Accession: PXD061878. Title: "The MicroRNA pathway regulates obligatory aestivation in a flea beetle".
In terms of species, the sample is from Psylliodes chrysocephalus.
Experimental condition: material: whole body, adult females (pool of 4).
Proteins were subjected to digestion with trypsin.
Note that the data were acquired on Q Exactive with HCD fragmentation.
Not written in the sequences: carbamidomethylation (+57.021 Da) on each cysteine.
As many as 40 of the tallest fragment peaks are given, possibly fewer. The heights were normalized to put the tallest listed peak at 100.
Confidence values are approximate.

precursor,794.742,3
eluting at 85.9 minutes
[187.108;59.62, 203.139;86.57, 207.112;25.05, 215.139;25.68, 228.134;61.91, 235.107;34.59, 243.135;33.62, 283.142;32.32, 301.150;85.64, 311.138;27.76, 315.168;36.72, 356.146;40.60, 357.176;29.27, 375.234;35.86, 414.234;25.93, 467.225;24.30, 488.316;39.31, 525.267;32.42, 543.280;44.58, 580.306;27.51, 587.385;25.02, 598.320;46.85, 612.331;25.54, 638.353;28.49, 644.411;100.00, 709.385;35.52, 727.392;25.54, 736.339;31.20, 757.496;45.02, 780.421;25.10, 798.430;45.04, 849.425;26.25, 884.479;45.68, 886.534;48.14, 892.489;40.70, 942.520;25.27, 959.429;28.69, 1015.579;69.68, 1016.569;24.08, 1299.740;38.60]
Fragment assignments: 203.14 is y2 +AL; 736.34 is y13(2+); 187.11 is b2 +SV; 301.15 is b3 +N; 414.23 is b4 +L; 543.28 is b5 +E; 727.39 is b7 +LA; 798.43 is b8 +A; 283.14 is b3-H2O; 525.27 is b5-H2O; 638.35 is b6-H2O; 709.39 is b7-H2O; 780.42 is b8-H2O; 357.18 is internal NLE
Interpretation: SVNLELAAIESAAEDDKIFYAL (0.90)
PTMs: none
Chemical formula: C107H168N24O37
Calculated mass: 2381.2002 Da
Intensity explained: 37%
Backbone bonds with an ion: 8 of 21
Source protein: C-type lectin domain-containing protein (PSYICH_LOCUS7858, A0A9P0CV04)
Residues: 55-76
Species: Psylliodes chrysocephalus
Specificity: one end was not made by the enzyme
Order not shown by the fragments: S1-V2, L6-A7, E10-Y20, A21-L22